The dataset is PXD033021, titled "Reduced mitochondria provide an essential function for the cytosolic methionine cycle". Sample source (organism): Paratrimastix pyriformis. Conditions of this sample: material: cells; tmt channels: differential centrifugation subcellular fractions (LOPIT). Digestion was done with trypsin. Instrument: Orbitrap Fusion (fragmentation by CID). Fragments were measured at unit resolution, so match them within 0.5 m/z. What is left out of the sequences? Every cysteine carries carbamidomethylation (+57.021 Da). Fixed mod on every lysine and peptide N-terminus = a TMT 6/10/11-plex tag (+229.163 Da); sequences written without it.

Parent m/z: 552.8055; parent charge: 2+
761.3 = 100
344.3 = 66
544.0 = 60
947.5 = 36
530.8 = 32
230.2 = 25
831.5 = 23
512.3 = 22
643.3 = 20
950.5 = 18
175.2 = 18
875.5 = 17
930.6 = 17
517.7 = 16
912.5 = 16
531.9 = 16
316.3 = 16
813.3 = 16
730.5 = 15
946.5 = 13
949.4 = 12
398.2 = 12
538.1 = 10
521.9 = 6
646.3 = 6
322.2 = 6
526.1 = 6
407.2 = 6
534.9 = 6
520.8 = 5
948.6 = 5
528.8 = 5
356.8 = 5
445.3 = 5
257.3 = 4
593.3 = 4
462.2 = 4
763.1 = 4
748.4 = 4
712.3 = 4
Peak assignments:
m/z 175.2: y1
m/z 257.3: y2-17
m/z 316.3: a1
m/z 344.3: b1
m/z 445.3: y4-17
m/z 462.2: y4
m/z 512.3: b3
m/z 544.0: prec-18^2
m/z 593.3: y5
m/z 643.3: b4
m/z 646.3: y6-18
m/z 712.3: b5-18
m/z 730.5: b5
m/z 761.3: y7
m/z 831.5: b6
m/z 912.5: b7-18
m/z 930.6: b7
Sequences that fit:
#1 NPAMSTVR [very high, 99%]
Mods: only the fixed ones | Elemental formula: C43[13C]4H82N13[15N]O14S | Calculated mass: 1103.5960 Da | Share of listed intensity explained: 59% | Cleavages seen: 6 of 7 | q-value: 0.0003 | Protein match: Tetratricopeptide repeat protein (PAPYR_4549, A0ABQ8UJU3) | Residues: 19-26 | Organism: Paratrimastix pyriformis | Neutral mass: 1103.596 Da | Order taken from the database: P2-A3